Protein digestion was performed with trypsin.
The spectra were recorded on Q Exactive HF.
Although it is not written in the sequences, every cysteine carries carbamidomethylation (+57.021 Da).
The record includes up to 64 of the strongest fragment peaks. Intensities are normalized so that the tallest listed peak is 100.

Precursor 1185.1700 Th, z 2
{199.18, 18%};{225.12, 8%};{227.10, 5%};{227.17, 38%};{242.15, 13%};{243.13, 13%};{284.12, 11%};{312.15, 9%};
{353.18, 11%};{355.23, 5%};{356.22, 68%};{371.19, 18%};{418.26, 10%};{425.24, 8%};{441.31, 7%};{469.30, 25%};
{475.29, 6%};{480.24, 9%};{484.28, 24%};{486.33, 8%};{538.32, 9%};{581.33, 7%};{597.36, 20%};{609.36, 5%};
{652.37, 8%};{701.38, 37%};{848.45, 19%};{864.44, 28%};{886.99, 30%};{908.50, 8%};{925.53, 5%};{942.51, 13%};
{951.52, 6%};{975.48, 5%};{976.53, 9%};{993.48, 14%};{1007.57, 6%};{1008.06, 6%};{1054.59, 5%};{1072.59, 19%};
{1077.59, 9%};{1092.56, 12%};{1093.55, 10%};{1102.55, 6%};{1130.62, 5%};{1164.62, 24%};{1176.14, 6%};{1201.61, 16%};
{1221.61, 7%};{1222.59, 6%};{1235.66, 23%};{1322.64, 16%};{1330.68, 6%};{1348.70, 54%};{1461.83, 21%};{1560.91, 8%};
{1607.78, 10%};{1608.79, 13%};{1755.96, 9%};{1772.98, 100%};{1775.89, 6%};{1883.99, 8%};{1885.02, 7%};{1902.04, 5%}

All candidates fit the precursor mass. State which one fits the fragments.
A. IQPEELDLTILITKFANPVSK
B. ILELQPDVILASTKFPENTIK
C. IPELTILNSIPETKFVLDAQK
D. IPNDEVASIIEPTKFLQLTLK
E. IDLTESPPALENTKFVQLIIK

Best fit: B

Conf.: 99%
Peak labels:
| m/z | ion |
|---|---|
| 475.29 | y4 |
| 701.38 | y6 |
| 848.45 | y7 |
| 1077.59 | y9 |
| 1164.62 | y10 |
| 1235.66 | y11 |
| 1461.83 | y13 |
| 1560.91 | y14 |
| 1772.98 | y16 |
| 886.99 | y16 2+ |
| 1007.57 | y18 2+ |
| 227.17 | b2 |
| 356.22 | b3 |
| 469.30 | b4 |
| 597.36 | b5 |
| 908.50 | b8 |
| 1755.96 | y16-NH3 |
| 1883.99 | y17-NH3 |
| 942.51 | y17-NH3 2+ |
| 199.18 | a2 |
| 441.31 | a4 |
| 225.12 | int. LE-H2O |
| 227.10 | int. PE |
| 242.15 | int. LQ |
| 243.13 | int. LE |
| 312.15 | int. PDV |
| 353.18 | int. ELQ-H2O |
| 371.19 | int. ELQ |
| 425.24 | int. PDVI |
| 484.28 | int. LELQ |
| 538.32 | int. PDVIL |
| 609.36 | int. PDVILA |